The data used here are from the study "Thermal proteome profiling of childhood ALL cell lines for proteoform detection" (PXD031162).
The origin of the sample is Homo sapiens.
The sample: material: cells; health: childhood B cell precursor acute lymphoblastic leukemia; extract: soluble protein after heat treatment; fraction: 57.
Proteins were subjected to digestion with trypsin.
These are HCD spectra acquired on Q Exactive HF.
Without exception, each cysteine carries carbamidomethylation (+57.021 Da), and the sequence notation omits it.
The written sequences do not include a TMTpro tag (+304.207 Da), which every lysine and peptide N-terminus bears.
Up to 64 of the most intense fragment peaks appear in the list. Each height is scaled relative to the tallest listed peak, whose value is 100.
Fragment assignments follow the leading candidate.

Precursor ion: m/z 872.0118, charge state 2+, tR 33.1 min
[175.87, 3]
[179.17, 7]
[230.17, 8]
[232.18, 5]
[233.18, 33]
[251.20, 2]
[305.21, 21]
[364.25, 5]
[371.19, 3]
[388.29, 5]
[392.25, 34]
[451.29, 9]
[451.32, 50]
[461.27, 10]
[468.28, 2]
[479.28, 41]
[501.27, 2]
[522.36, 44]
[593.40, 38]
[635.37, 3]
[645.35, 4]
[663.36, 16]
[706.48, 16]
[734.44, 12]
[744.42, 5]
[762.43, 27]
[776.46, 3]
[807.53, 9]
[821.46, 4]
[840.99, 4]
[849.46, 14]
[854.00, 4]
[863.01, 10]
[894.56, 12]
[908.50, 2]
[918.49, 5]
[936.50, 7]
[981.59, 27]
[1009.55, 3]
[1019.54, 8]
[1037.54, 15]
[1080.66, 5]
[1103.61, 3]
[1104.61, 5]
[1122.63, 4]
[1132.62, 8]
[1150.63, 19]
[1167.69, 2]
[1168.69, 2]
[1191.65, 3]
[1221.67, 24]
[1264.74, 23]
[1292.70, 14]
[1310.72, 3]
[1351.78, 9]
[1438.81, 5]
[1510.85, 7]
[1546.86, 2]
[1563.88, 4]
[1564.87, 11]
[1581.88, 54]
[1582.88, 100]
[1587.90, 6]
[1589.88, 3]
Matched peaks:
305.21 whole tag
364.25 a1
371.19 internal SPSV
392.25 b1
451.29 a2
451.32 y1
461.27 b2-H2O
479.28 b2
522.36 y2
593.40 y3
635.37 a4
645.35 b4-H2O
663.36 b4
706.48 y4
734.44 a5
744.42 b5-H2O
762.43 b5
807.53 y5
849.46 b6
863.01 precursor-H2O^2
894.56 y6
908.50 a7
918.49 b7-H2O
936.50 b7
981.59 y7
1009.55 a8
1019.54 b8-H2O
1037.54 b8
1080.66 y8
1122.63 a9
1132.62 b9-H2O
1150.63 b9
1167.69 y9
1168.69 y9 iso1
1221.67 b10
1264.74 y10
1292.70 b11
1351.78 y11
Peptide call: SSPSVSSTLAAK, 0.99
Mods: only the fixed ones
Molecular formula: C63[13C]14H133N15[15N]4O25
Theoretical neutral mass: 1742.0071 Da
Error: +1.1 ppm
Explained intensity: 66%
Bond coverage: 11 of 11
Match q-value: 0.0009
Protein: Treacle protein (TCOF1, Q13428)
Location: 1227-1238
Taxon: Homo sapiens
Measured neutral mass: 1742.009 Da
Order taken from the database: none